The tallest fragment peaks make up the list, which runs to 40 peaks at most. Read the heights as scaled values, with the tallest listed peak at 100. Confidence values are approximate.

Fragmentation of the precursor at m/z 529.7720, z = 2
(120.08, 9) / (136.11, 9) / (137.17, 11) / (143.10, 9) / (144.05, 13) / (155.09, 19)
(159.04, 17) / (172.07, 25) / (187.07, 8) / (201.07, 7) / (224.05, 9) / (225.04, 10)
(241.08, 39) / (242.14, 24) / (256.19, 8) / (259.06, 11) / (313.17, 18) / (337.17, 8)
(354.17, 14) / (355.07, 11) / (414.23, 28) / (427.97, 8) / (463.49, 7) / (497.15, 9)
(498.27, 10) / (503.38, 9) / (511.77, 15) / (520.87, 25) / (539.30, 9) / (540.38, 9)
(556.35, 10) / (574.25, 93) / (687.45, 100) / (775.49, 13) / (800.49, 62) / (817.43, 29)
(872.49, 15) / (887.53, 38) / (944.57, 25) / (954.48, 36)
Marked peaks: 313.17 y3, 414.23 y4, 574.25 y5, 687.45 y6, 800.49 y7, 887.53 y8, 944.57 y9, 172.07 b2, 259.06 b3, 817.43 b8, 137.17 y1-H2O, 224.05 y2-H2O, 225.04 y2-NH3, 556.35 y5-H2O, 241.08 b3-H2O, 354.17 b4-H2O, 144.05 a2, 155.09 y1 or b2-NH3, 520.87 parent-H2O 2+
Best hit: NGSLIC(cam)TASK(+8) (0.99)
Mods: carbamidomethylation on C6 and a heavy SILAC label on K10 | Intensity explained: 70% | Taxon: Homo sapiens | Observed mass: 1057.529 Da

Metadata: The sample was prepared from Homo sapiens. Sample conditions: strain: HEK293 Flp-In T-REx; material: whole cell lysate; medium: SILAC DMEM high glucose with 10% dialyzed FBS; time: 72 h after siRNA transfection; silac mix: TRABD siRNA versus non-targeting siRNA. Peptides were produced with trypsin as the protease. MS instrument: Orbitrap Ascend | fragmentation: HCD. Fragment tolerance: 0.5 m/z.